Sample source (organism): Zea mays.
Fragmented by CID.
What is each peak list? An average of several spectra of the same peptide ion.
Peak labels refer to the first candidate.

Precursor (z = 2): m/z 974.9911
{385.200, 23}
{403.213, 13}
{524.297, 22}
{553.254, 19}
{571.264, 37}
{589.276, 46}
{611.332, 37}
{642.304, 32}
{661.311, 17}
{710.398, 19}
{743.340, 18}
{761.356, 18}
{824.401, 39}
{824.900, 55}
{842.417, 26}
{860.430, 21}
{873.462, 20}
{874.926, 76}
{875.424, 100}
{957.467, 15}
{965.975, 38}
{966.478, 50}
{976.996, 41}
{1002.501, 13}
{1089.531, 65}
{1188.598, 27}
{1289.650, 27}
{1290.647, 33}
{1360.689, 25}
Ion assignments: 875.424 (y16++ isotope) | 874.926 (y16++) | 1089.531 (y9) | 824.900 (y15++ isotope) | 966.478 (precursor-NH3++) | 589.276 (b6) | 824.401 (y15++) | 965.975 (precursor-H2O++) | 611.332 (y5) | 571.264 (b6-H2O) | 1290.647 (y11 isotope) | 642.304 (b7-H2O) | 1188.598 (y10) | 1289.650 (y11) | 842.417 (b9-H2O) | 1360.689 (y12) | 385.200 (b4-H2O) | 524.297 (y4) | 860.430 (b9) | 873.462 (y7) | 710.398 (y6) | 761.356 (b8) | 743.340 (b8-H2O) | 403.213 (b4) | 1002.501 (y8)
ID: TVTTN(+0.98)AATVSEYVSYLTK
Probability correct: 99%
Explained intensity: 91% | Cleavages seen: 12 of 17 | Residues the ladder does not order: T1-V2, N5-A6, Y15-K18